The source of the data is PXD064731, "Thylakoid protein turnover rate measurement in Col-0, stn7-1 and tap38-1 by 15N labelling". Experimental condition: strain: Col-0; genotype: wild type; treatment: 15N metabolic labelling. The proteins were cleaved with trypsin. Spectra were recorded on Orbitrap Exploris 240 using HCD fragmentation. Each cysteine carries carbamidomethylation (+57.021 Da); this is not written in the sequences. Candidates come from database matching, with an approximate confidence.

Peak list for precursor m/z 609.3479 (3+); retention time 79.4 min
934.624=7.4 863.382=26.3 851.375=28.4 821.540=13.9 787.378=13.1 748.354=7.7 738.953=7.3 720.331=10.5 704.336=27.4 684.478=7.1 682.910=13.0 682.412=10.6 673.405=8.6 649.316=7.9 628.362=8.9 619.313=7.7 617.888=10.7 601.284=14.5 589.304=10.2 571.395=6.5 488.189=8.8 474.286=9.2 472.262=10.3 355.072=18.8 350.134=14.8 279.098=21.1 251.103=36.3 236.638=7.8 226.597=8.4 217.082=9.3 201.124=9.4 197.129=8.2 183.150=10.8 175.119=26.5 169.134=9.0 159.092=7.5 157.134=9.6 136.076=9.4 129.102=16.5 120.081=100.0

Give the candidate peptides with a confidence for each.
DYAIEGGSVLHLVLALR
Match probability: 99%

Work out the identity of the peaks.
* 251.10 = a2
* 175.12 = y1
* 279.10 = b2
* 350.13 = b3
* 821.54 = y7
* 682.91 = y13^2 M+1
* 617.89 = y12^2
* 682.41 = y13^2
* 136.08 = Imm-Y
* 673.41 = y13-18^2
* 619.31 = b12-18^2
* 934.62 = y8
* 738.95 = y14^2
* 684.48 = y6
* 571.40 = y5
Another precursor seems to contribute: DEKDLFDIM(ox)DDWLR, charge 3, m/z 609.62; its peaks: y3 474.29, b5 601.28, y5 704.34, b6 748.35, y6 851.38, b7 863.38